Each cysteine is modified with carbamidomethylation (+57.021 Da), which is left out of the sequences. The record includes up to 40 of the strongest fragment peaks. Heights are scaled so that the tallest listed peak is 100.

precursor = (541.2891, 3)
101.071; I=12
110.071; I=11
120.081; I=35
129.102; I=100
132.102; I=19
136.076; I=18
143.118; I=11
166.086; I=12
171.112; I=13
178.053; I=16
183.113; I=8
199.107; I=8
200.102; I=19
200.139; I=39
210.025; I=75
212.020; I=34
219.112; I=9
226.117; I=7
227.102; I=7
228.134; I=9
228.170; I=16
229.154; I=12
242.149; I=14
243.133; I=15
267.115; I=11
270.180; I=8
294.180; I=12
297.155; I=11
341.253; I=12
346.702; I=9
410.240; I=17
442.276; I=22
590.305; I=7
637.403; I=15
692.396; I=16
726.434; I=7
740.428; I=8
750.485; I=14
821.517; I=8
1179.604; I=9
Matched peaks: 166.09 -> y1; 294.18 -> y2; 692.40 -> y6; 346.70 -> y6²⁺; 1179.60 -> y10; 590.31 -> y10²⁺; 228.13 -> b2; 297.16 -> b3-H2O; 200.14 -> a2; 120.08 -> immonium F
Match: NLSKPEFNPTSIKF [0.90]
Modified residues: none
Formula: C75H116N18O22
Monoisotopic mass: 1620.8512 Da
Mass error: -3.5 ppm
Source protein: Dynactin subunit 4 (DCTN4, Q9UJW0)
Position in protein: 283-296
Order not fixed by the main ion series: N1-L2, S3-K4, P5-N8, P9-I12

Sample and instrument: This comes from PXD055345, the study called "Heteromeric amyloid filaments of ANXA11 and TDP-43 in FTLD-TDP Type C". Sample origin: Homo sapiens. Sample conditions: material: prefrontal cortex, sarkosyl-insoluble filament extract; clinical group: FTLD-TDP type C; extract: sarkosyl-insoluble, chymotrypsin digest; fraction: 1. Protein cleavage by chymotrypsin. Acquisition details: instrument Q Exactive Plus, fragmentation HCD.